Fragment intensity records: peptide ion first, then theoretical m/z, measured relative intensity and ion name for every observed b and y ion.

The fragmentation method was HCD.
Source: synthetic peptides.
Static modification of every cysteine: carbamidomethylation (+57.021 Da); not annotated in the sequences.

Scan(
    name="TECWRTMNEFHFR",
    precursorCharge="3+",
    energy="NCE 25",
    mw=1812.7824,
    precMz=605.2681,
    ms2=[(175.119,30,"y(1)"),(230.127,30,"y(3)^2"),(231.098,210,"b(2)"),(303.661,50,"y(4)^2"),(322.187,40,"y(2)"),(367.158,10,"b(5)^2"),(368.182,10,"y(5)^2"),(391.128,30,"b(3)"),(417.682,20,"b(6)^2"),(425.204,20,"y(6)^2"),(459.246,90,"y(3)"),(540.224,20,"b(8)^2"),(541.248,10,"y(8)^2"),(606.315,90,"y(4)"),(619.298,80,"y(9)^2"),(712.338,240,"y(10)^2"),(733.309,20,"b(5)"),(735.357,30,"y(5)"),(746.808,10,"b(11)^2"),(792.353,999,"y(11)^2"),(834.356,20,"b(6)"),(849.400,90,"y(6)"),(856.875,150,"y(12)^2"),(965.397,20,"b(7)"),(1208.482,30,"b(9)")]
)

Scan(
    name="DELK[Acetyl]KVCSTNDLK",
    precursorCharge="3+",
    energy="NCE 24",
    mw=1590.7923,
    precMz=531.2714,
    ms2=[(147.113,20,"y(1)"),(245.077,280,"b(2)"),(260.197,120,"y(2)"),(358.161,30,"b(3)"),(419.192,20,"y(7)^2"),(468.726,10,"y(8)^2"),(489.267,10,"y(4)"),(528.266,30,"b(4)"),(532.774,200,"y(9)^2"),(590.314,30,"y(5)"),(617.827,549,"y(10)^2"),(656.361,10,"b(5)"),(666.809,30,"b(11)^2"),(674.369,999,"y(11)^2"),(677.346,70,"y(6)"),(738.890,20,"y(12)^2"),(755.430,30,"b(6)"),(837.377,90,"y(7)"),(936.445,40,"y(8)"),(1064.541,20,"y(9)")]
)

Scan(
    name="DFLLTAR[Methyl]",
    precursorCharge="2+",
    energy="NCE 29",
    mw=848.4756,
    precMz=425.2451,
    ms2=[(189.135,160,"y(1)"),(260.172,60,"y(2)"),(263.103,589,"b(2)"),(361.219,579,"y(3)"),(376.187,80,"b(3)"),(474.303,999,"y(4)"),(587.388,999,"y(5)"),(734.456,20,"y(6)")]
)

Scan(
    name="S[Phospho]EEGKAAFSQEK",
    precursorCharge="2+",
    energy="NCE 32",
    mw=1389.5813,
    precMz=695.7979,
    ms2=[(147.113,270,"y(1)"),(276.155,230,"y(2)"),(297.048,50,"b(2)"),(404.214,70,"y(3)"),(426.091,60,"b(3)"),(454.745,80,"y(8)^2"),(483.256,280,"y(9)^2"),(491.246,340,"y(4)"),(547.777,270,"y(10)^2"),(612.299,110,"y(11)^2"),(638.314,719,"y(5)"),(682.244,20,"b(6)"),(709.352,549,"y(6)"),(753.281,10,"b(7)"),(780.389,999,"y(7)"),(900.350,10,"b(8)"),(908.484,130,"y(8)"),(965.505,500,"y(9)"),(1094.548,80,"y(10)"),(1244.483,10,"b(11)")]
)

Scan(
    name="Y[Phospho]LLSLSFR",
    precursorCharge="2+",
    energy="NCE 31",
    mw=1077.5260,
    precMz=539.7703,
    ms2=[(175.119,70,"y(1)"),(322.187,60,"y(2)"),(357.121,400,"b(2)"),(409.219,270,"y(3)"),(470.205,50,"b(3)"),(522.303,250,"y(4)"),(557.237,30,"b(4)"),(609.336,999,"y(5)"),(722.420,899,"y(6)"),(835.504,60,"y(7)")]
)

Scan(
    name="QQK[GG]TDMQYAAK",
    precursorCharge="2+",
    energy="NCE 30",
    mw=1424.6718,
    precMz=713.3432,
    ms2=[(147.113,300,"y(1)"),(218.150,410,"y(2)"),(257.124,180,"b(2)"),(289.187,390,"y(3)"),(452.250,320,"y(4)"),(499.262,90,"b(3)"),(580.309,160,"y(5)"),(585.285,260,"y(9)^2"),(711.349,340,"y(6)"),(826.376,569,"y(7)"),(927.424,999,"y(8)"),(1169.562,380,"y(9)")]
)

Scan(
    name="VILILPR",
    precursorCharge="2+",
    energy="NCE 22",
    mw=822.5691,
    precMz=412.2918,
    ms2=[(213.160,390,"b(2)"),(272.172,30,"y(2)"),(306.216,70,"y(5)^2"),(326.244,80,"b(3)"),(362.758,20,"y(6)^2"),(385.256,170,"y(3)"),(439.328,20,"b(4)"),(498.340,270,"y(4)"),(611.424,999,"y(5)"),(724.508,40,"y(6)")]
)

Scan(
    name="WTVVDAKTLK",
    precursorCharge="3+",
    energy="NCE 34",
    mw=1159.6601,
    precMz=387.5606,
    ms2=[(147.113,999,"y(1)"),(245.173,120,"y(4)^2"),(260.197,410,"y(2)"),(280.692,370,"y(5)^2"),(288.134,80,"b(2)"),(338.205,50,"y(6)^2"),(361.245,749,"y(3)"),(387.740,160,"y(7)^2"),(489.340,260,"y(4)"),(560.377,440,"y(5)"),(675.404,769,"y(6)"),(774.472,719,"y(7)"),(873.540,40,"y(8)")]
)

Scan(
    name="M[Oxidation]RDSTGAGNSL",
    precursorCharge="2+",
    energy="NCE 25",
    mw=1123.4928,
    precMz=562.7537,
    ms2=[(132.102,70,"y(1)"),(219.134,350,"y(2)"),(304.144,20,"b(2)"),(333.177,40,"y(3)"),(368.158,40,"b(7)^2"),(390.198,40,"y(4)"),(396.669,50,"b(8)^2"),(419.171,20,"b(3)"),(453.690,210,"b(9)^2"),(497.206,999,"b(10)^2"),(506.203,50,"b(4)"),(518.257,70,"y(6)"),(607.250,140,"b(5)"),(619.305,20,"y(7)"),(664.272,110,"b(6)"),(735.309,370,"b(7)"),(792.331,200,"b(8)"),(906.373,290,"b(9)"),(993.405,70,"b(10)")]
)